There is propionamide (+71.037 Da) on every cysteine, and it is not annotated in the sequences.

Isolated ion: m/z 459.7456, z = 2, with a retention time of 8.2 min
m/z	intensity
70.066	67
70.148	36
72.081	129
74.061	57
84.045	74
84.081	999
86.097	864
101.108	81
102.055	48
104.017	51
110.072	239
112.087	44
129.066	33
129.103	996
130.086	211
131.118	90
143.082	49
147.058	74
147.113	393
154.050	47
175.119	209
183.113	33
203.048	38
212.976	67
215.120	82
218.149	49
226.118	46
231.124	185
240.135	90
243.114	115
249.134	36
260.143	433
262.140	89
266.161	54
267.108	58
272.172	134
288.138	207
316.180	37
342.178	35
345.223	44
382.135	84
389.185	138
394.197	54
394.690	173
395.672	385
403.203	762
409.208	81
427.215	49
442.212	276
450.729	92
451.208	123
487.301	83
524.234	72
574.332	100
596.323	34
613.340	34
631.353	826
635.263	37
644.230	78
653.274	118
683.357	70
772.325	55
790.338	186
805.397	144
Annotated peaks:
175.119,y1 +R
272.172,y2 +P
487.301,y4 +SK
574.332,y5 +S
631.353,y6 +G
316.180,y6^2+
805.397,y7 +C
403.203,y7^2+
288.138,b2 +LC
613.340,y6-18
394.197,y7-18^2+
394.690,y7-17^2+
260.143,a2
70.066,imm. P
84.081,imm. K-17
86.097,imm. L/I
101.108,imm. K
112.087,imm. R-17
Ranked matches:
#1 LCGSSKPR [0.99]
Molecular formula: C37H67N13O12S
Precursor error: +1.5 ppm
Bond coverage: 6 of 7
Protein: Cubilin (CUBN, F1MKV7)
Residues the ladder does not order: S5-K6
Probable second peptide in the scan: KHEDFDK/2 at m/z 459.72, with y1 147.113, y2 262.140, b2 266.161, y3 409.208, y4 524.234, y5 653.274, b6 772.325, y6 790.338

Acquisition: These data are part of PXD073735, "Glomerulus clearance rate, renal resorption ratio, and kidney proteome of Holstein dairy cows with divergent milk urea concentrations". This sample is of Bos taurus origin. The sample: strain: German Holstein; material: kidney cortex and medulla; medium: total mixed ration, 15% crude protein. The protein sample was treated with trypsin for digestion. Mass spectrometer used: Q Exactive HF.